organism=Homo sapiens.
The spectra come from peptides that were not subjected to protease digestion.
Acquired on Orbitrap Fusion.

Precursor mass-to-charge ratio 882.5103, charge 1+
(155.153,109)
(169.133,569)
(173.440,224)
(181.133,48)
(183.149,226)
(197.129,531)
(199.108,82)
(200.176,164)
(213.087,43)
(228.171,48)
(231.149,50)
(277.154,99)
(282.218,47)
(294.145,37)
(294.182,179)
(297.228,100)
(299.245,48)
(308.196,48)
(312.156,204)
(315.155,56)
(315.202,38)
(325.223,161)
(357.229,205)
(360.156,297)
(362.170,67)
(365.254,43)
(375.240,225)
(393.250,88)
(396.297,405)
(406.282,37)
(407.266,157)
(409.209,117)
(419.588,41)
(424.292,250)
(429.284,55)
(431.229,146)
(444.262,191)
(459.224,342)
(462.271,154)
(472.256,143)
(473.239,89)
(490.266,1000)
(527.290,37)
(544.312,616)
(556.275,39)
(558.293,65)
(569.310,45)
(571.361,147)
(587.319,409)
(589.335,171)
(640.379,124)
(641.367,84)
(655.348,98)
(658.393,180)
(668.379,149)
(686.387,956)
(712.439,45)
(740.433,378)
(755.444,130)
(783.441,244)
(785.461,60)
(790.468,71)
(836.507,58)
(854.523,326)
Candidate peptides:
1) PVDFVPPI-(-0.98) [0.99]
Modifications: amidation on the C-terminus
Chemical formula: C44H67N9O10
Calculated monoisotopic mass: 881.5011 Da
Precursor error: +2.2 ppm
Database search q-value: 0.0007
From protein: Mannosyl-oligosaccharide 1,2-alpha-mannosidase IA (MAN1A1, P33908)
Species: Homo sapiens
Assignments:
- a2, 169.13
- b2, 197.13
- y2, 228.17
- internal VPP, 294.18
- b3, 312.16
- y3, 325.22
- internal VDF, 362.17
- y4-H2O, 406.28
- y4, 424.29
- a4, 431.23
- b4, 459.22
- b5, 558.29
- y5, 571.36
- b6, 655.35
- y6-H2O, 668.38
- y6, 686.39
- y7, 785.46